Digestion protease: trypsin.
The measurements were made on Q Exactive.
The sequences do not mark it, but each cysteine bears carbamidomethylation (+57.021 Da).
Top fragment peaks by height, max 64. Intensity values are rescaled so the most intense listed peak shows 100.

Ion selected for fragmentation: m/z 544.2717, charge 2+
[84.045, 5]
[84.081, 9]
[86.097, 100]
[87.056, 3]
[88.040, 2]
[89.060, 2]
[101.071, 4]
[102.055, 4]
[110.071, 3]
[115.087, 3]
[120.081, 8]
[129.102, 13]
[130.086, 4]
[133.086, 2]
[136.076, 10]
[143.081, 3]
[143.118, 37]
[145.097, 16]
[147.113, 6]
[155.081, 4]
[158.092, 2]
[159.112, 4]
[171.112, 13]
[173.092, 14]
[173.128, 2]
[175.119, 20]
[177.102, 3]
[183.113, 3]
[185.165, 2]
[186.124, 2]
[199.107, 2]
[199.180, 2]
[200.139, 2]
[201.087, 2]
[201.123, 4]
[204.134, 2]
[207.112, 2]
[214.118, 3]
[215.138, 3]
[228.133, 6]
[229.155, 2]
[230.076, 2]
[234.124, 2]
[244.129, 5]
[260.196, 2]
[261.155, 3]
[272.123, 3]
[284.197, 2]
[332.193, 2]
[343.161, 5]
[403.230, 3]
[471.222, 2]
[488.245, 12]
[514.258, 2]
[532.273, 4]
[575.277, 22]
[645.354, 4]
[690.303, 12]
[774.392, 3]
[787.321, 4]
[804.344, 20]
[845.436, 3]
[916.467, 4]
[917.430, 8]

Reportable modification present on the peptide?
No, none to report.

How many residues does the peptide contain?
The peptide is 10 residues long.

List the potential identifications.
GIINDSPTDR
Probability correct: 99%
Runners-up: none close

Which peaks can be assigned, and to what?
175.119 is y1, 488.245 is y4, 575.277 is y5, 690.303 is y6, 804.344 is y7, 917.430 is y8, 171.112 is b2, 284.197 is b3, 158.092 is y1-17, 471.222 is y4-17, 787.321 is y7-17, 143.118 is a2, 199.107 is internal PT, 200.139 is internal IN-28, 228.133 is internal IN, 230.076 is internal ND, 343.161 is internal IND, 86.097 is immonium L/I, 87.056 is immonium N, 88.040 is immonium D

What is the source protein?
Sodium/potassium-transporting ATPase subunit beta (atp1b4, E7F9R1), residues 325 to 334.

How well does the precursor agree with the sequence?
Theoretical m/z = 544.2726, thus error = -1.6 ppm.

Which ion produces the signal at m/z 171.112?
The m/z 171.112 peak is b2, meaning the first 2 residues (GI), charge 1+.